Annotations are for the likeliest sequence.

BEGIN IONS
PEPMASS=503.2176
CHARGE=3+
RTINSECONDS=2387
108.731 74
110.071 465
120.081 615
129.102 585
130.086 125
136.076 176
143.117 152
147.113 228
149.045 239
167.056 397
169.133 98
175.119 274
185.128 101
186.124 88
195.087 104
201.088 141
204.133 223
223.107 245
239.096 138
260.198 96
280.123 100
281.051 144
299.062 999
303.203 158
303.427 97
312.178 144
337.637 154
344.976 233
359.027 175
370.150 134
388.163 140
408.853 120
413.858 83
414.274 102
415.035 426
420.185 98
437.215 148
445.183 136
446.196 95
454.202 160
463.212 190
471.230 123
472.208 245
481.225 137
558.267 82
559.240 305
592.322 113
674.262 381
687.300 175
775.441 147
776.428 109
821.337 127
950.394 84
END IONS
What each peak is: 175.119 (y1+ +R); 312.178 (y2+ +H); 472.208 (y3+ +C[Carbamidomethyl]); 559.240 (y4+ +S); 280.123 (y4++); 674.262 (y5+ +N[Deamidated]); 337.637 (y5++); 821.337 (y6+ +F); 388.163 (b3+ +SYH); 445.183 (b4+ +G); 558.267 (b5+ +I); 370.150 (b3-H2O+); 223.107 (a2+); 437.215 (int HGIE); 110.071 (imm H); 120.081 (imm F); 136.076 (imm Y)
Top candidate: SYHGIEFN[Deamidated]SC[Carbamidomethyl]HR [99%]
Mods: deamidation on N8 and carbamidomethylation on C10
Precursor error: -0.0 ppm
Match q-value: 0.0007
Protein: Uncharacterized protein (BATR1942_03655, A0ABM5LV06)
Protein positions: 254-265
Organism: Bacillus atrophaeus
Stretches of unproven order: S1-H3

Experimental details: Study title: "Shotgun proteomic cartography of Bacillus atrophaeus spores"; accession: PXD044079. Source organism: Bacillus atrophaeus ATCC 9372. The sample: strain: ATCC 9372; material: spores; extract: SDS-PAGE single band, trypsin digest. Peptides were generated by digestion with trypsin. Mass spectrometer used: Q Exactive HF.